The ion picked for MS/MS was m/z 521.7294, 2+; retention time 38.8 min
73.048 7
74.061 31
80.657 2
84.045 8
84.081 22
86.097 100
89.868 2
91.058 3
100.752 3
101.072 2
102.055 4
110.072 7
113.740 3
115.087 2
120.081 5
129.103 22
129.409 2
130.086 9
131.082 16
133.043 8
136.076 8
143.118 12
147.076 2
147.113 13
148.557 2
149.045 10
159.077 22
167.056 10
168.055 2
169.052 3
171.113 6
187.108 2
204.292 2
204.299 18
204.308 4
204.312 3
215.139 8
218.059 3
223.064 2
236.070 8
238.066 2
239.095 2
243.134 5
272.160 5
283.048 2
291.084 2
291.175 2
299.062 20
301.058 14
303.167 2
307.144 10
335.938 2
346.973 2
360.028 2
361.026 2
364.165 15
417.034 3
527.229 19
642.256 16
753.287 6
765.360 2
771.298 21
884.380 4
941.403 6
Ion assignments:
74.061: a1
84.045: Imm-E-H2O
84.081: Imm-K-NH3
86.097: Imm-L/I
102.055: Imm-E
129.103: y1-H2O
130.086: y1-NH3
131.082: a2
133.043: Imm-C(cam)
136.076: Imm-Y
143.118: internal GL-CO
147.113: y1
159.077: b2
171.113: internal GL
215.139: internal LE-CO
218.059: internal GC[Carbamidomethyl]
243.134: internal LE
272.160: b3
307.144: y2
364.165: y3
527.229: y4
642.256: y5
753.287: y6-H2O
771.298: y6
884.380: y7
941.403: y8
Interpretation: TGLEN[Deamidated]YGC[Carbamidomethyl]K
Estimated confidence: firm
Modifications: deamidation on N5 and carbamidomethylation on C8; Calculated mass: 1041.4437 Da; Precursor mass error: +0.5 ppm; Share of listed intensity explained: 72%; Bond coverage: 8 of 8; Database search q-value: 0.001; Precursor neutral mass: 1041.444 Da; Stretches of unproven order: none

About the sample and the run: The peptides result from digestion with trypsin. Instrument: Q Exactive.